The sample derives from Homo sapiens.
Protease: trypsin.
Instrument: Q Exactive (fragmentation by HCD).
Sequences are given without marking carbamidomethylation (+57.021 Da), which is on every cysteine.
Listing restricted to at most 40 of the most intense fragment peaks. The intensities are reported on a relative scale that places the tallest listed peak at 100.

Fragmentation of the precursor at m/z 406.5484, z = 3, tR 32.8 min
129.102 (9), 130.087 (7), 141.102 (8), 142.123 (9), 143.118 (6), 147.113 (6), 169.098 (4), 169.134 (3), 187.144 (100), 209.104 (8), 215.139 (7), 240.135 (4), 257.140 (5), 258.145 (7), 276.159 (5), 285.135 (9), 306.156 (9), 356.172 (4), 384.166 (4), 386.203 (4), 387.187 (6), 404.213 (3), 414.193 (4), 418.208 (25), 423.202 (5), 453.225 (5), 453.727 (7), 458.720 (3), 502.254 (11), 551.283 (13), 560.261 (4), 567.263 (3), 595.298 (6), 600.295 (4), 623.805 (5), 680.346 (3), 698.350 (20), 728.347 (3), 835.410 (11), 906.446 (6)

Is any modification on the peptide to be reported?
No modification to report.

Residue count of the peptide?
The peptide is 10 residues long.

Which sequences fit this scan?
TIPAHFFQEK
Probability correct: 99%

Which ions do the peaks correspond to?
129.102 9 y1-H2O
130.087 7 y1-NH3
141.102 8 PA-CO internal
142.123 9 none
143.118 6 none
147.113 6 y1
169.098 4 PA internal
169.134 3 none
187.144 100 a2
209.104 8 AH internal
215.139 7 b2
240.135 4 none
257.140 5 HF-CO internal
258.145 7 y2-H2O
276.159 5 y2
285.135 9 HF internal
306.156 9 PAH internal
356.172 4 AHF internal
384.166 4 none
386.203 4 y3-H2O
387.187 6 y3-NH3
404.213 3 y3
414.193 4 none
418.208 25 y6++
423.202 5 FFQ internal
453.225 5 PAHF internal
453.727 7 y7++
458.720 3 none
502.254 11 y8++
551.283 13 y4
560.261 4 HFFQ internal
567.263 3 none
595.298 6 none
600.295 4 PAHFF internal
623.805 5 none
680.346 3 y5-H2O
698.350 20 y5
728.347 3 PAHFFQ internal
835.410 11 y6
906.446 6 y7

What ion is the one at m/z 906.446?
m/z 906.446 is assigned as y7, that is, the last 7 residues (AHFFQEK), charge 1+.

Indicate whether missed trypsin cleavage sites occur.
None present.

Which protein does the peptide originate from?
Lengsin (LGSN, Q5TDP6), residues 103 to 112.

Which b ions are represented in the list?
b2.